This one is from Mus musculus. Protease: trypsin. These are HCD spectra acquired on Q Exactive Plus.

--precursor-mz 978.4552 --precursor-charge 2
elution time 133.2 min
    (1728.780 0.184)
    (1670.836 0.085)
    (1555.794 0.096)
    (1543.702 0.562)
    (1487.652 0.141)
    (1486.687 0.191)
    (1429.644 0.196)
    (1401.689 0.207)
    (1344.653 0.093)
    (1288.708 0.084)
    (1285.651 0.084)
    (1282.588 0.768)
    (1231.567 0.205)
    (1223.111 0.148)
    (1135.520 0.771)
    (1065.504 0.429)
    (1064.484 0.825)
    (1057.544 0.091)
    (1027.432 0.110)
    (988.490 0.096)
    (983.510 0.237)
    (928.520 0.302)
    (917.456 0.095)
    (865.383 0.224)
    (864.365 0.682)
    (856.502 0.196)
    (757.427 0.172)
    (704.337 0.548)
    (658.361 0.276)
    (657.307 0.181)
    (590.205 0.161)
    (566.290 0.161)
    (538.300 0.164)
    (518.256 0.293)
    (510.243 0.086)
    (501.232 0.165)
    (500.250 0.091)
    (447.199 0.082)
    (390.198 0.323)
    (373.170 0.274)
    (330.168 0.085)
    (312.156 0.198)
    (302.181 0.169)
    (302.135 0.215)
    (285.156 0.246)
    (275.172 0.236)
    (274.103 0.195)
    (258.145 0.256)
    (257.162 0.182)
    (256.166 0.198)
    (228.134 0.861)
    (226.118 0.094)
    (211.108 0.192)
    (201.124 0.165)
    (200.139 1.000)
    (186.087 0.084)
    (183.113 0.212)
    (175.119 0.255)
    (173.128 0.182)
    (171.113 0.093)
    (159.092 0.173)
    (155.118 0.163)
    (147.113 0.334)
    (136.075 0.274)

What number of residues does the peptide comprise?
Number of residues: 17.

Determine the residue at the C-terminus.
K = lysine.

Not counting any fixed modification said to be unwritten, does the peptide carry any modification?
Yep: carbamidomethylation on C12.

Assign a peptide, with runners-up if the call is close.
NLGQGGFFASLC(+57.02)WQDQK (very strong, 99%)

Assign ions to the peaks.
y1 147.113
Imm-W 159.092
internal LG 171.113
internal SL-CO 173.128
internal SL-H2O 183.113
internal GQ 186.087
a2 200.139
internal SL 201.124
b2-NH3 211.108
b2 228.134
a3 257.162
y2-NH3 258.145
y2 275.172
b3 285.156
y3-NH3 373.170
y3 390.198
y4-H2O 500.250
y4-NH3 501.232
y4 518.256
internal C(+57.02)WQD 590.205
y5 704.337
y6 864.365
y8 1064.484
y9 1135.520
y10 1282.588
y12 1486.687
y13 1543.702
y15 1728.780

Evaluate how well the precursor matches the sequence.
Error -1.9 ppm vs. calculated m/z 978.4571.

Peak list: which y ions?
y1, y2, y3, y4, y5, y6, y8, y9, y10, y12, y13 and y15.